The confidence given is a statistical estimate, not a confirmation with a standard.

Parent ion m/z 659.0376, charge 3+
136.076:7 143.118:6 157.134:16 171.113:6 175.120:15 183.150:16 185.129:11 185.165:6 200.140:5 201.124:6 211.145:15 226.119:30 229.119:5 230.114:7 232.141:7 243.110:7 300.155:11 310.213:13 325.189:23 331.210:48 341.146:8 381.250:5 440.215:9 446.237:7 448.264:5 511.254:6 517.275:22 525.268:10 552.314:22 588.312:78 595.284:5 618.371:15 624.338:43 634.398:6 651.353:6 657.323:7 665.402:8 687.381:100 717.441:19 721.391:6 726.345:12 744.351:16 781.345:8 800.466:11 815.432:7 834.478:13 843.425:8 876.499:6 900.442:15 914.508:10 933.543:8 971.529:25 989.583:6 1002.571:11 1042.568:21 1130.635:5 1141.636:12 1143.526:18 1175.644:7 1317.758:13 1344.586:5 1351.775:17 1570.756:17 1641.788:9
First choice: ALDPQVPIVAGNIVAADGVR
Confidence: very high
Modified residues: none; Formula: C87H147N25O27; Theoretical neutral mass: 1974.0898 Da; Error: +0.6 ppm; Explained intensity: 72%; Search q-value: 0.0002; Source protein: GMP reductase (guaB3, A0ABY3ZAC7); Position in protein: 263-282; Measured neutral mass: 1974.091 Da
What each peak is:
136.076 7 ?
143.118 6 int(VA-CO)
157.134 16 a2
171.113 6 int(VA)
175.120 15 y1
183.150 16 int(PI-CO)
185.129 11 b2
185.165 6 ?
200.140 5 ?
201.124 6 int(LD-CO)
211.145 15 int(PI)
226.119 30 int(PQ)
229.119 5 int(LD)
230.114 7 ?
232.141 7 ?
243.110 7 int(AGN)
300.155 11 b3
310.213 13 int(VPI)
325.189 23 int(PQV)
331.210 48 y3
341.146 8 int(DPQ)
381.250 5 int(PIVA)
440.215 9 int(DPQV)
446.237 7 y4
448.264 5 ?
511.254 6 ?
517.275 22 y5
525.268 10 b5
552.314 22 int(PIVAGN)
588.312 78 y6
595.284 5 ?
618.371 15 ?
624.338 43 b6
634.398 6 int(PQVPIV)
651.353 6 ?
657.323 7 ?
665.402 8 ?
687.381 100 y7
717.441 19 ?
721.391 6 b7
726.345 12 ?
744.351 16 ?
781.345 8 ?
800.466 11 y8
815.432 7 ?
834.478 13 b8
843.425 8 ?
876.499 6 ?
900.442 15 ?
914.508 10 y9
933.543 8 b9
971.529 25 y10
989.583 6 ?
1002.571 11 ?
1042.568 21 y11
1130.635 5 ?
1141.636 12 y12
1143.526 18 ?
1175.644 7 b12
1317.758 13 ?
1344.586 5 ?
1351.775 17 y14
1570.756 17 ?
1641.788 9 ?

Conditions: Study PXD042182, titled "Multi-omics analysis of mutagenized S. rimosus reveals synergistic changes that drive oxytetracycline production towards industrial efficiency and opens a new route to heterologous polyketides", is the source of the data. Sample from Streptomyces rimosus subsp. rimosus. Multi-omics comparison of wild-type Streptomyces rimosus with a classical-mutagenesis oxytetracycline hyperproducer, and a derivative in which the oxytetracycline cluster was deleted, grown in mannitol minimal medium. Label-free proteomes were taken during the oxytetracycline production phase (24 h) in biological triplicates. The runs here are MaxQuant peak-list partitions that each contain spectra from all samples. Conditions of this sample: material: cells. Proteolysis was carried out with trypsin. Instrument for these spectra: Q Exactive HF. Multiply charged fragments may be listed at their singly charged m/z, since the data were charge-deconvoluted.